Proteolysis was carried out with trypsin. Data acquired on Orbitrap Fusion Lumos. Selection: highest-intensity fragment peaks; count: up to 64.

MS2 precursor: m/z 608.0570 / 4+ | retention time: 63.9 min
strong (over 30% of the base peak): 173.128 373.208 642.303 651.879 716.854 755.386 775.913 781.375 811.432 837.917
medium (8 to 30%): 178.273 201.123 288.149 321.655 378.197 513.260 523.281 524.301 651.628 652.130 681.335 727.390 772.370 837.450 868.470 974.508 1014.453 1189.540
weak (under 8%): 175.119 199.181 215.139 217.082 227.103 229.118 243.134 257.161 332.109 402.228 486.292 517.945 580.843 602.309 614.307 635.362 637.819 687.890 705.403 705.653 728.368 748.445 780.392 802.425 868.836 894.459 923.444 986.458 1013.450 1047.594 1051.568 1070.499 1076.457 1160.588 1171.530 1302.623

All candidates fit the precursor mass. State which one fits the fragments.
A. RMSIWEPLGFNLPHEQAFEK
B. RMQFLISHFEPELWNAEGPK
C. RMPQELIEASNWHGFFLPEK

Candidate C.

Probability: 99%
Interpreted peaks: internal EL-CO 215.139; internal PE 227.103; internal EL 243.134; b(2) 288.149; b(5)++ 321.655; y(3) 373.208; b(6)++ 378.197; y(4) 486.292; b(4) 513.260; a(5) 614.307; y(10)++ 637.819; b(5) 642.303; y(11)++ 681.335; y(12)++ 716.854; a(6) 727.390; b(6) 755.386; y(13)-H2O++ 772.370; y(13)++ 781.375; y(7) 837.450; y(14)++ 837.917; b(7) 868.470; y(15)++ 894.459; y(8) 974.508; y(9) 1160.588